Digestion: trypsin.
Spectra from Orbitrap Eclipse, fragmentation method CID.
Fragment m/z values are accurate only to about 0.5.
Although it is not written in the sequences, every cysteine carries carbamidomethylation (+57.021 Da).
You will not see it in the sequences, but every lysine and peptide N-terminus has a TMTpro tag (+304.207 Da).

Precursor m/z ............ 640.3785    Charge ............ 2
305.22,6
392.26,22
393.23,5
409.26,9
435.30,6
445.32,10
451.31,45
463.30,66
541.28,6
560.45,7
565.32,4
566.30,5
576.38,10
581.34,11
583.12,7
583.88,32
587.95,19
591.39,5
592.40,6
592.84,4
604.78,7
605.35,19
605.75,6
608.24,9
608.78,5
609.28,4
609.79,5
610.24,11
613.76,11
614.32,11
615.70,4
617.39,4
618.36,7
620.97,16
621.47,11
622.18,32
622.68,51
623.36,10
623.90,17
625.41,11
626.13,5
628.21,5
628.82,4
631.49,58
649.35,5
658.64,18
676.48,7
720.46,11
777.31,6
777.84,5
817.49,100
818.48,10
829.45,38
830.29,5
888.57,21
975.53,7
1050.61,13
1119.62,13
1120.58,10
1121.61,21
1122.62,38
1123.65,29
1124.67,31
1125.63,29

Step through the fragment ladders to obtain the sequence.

The precursor is at m/z 640.3785, its charge is 2+, and its neutral mass is 1278.742 Da.

y series, C-terminal residue first, counted from water plus a proton (19.018):
y1 451.31: +432.29 = K(+304.21)
y2 566.30: +114.99 = D
y3 623.36: +57.06 = G
y4 720.46: +97.10 = P
y5 817.49: +97.03 = P
y6 888.57: +71.08 = A
The gap from the last y ion to the whole peptide (MH+) is 391.18, which corresponds to S with the terminal +304.21

Here is the b series, read from the N-terminus and starting from a proton (1.007):
b1 392.26: +391.25 = S with the terminal +304.21
b2 463.30: +71.04 = A
b3 560.45: +97.15 = P
b 829.45: +269.00 = a gap, perhaps L/I + R
Difference between MH+ less water and the last b ion: 432.29 = K(+304.21)

SAPPGDK, calculated mass 1278.743 Da, is the peptide that was matched.

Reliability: 99%
Matched peaks: 392.26 is b1, 393.23 is b1 iso1, 409.26 is y5²⁺, 435.30 is a2, 445.32 is b2-H2O, 451.31 is y1, 463.30 is b2, 560.45 is b3, 566.30 is y2, 605.35 is y3-H2O, 623.36 is y3, 631.49 is p-H2O²⁺, 720.46 is y4, 817.49 is y5, 818.48 is y5 iso1, 829.45 is b6, 830.29 is b6 iso1, 888.57 is y6